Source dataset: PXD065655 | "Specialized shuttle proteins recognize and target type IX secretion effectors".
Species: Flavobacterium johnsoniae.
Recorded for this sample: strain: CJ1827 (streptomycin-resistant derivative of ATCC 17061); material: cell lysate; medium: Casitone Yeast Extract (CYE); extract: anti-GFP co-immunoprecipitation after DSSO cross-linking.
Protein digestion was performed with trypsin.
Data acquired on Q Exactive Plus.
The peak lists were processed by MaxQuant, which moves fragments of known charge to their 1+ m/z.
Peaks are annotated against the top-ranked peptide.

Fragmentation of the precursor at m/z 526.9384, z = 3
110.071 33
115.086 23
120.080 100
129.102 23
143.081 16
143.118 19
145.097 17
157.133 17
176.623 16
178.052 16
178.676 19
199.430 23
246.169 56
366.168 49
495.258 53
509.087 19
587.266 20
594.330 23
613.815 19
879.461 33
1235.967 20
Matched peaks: y4 = 495.258 | y5 +V = 594.330 | y8 +GDL = 879.461 | b2 +AA = 143.081 | b6 = 587.266 | y1-H2O = 129.102 | a2 = 115.086 | F immonium = 120.080
Proposed peptide: AAEVDTLGDLVSFNK [fairly high]
Precursor mass error: -0.2 ppm | Backbone bonds with an ion: 5 of 14 | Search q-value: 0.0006 | Protein: DNA-directed RNA polymerase subunit alpha (rpoA, A0A1J7BX58) | Position in protein: 276-290 | Species: Flavobacterium johnsoniae | Order not fixed by the main ion series: E3-T6, G8-L10, S12-K15